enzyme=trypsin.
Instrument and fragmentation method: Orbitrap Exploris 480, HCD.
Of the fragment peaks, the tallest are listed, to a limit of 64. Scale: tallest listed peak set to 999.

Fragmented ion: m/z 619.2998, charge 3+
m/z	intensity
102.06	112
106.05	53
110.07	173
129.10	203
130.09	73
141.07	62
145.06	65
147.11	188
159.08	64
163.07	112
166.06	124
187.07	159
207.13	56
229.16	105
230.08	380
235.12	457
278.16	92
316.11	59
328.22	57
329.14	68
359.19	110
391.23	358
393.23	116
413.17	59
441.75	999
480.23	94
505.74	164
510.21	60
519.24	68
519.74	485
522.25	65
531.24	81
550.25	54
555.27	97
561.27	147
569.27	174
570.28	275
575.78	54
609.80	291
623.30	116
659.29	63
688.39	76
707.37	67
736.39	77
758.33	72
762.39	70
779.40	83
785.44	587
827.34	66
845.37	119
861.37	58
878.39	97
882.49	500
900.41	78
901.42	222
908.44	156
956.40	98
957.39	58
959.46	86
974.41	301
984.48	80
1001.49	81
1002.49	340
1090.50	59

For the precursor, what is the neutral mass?
1854.878 Da, obtained as 3 × (m/z − 1.00728).

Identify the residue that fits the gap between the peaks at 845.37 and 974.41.
The spacing of 129.04 matches glutamate (E), whose residue mass is 129.04.

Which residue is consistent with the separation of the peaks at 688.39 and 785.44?
The two peaks differ by 97.05; this matches proline (P), residue mass 97.05.

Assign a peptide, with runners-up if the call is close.
ADEQGKESEPPADEIIK
Match confidence: 90%
Other possibilities: n/a

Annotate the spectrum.
147.11 -> y1, 688.39 -> y6, 785.44 -> y7, 393.23 -> y7^2, 882.49 -> y8, 441.75 -> y8^2, 187.07 -> b2, 316.11 -> b3, 758.33 -> b7, 845.37 -> b8, 974.41 -> b9, 129.10 -> y1-18, 130.09 -> y1-17, 762.39 -> y14-17^2, 956.40 -> b9-18, 957.39 -> b9-17, 159.08 -> a2, 413.17 -> internal PADE, 623.30 -> internal PPADEI, 102.06 -> imm. E

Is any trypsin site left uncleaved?
1 skipped, after K6.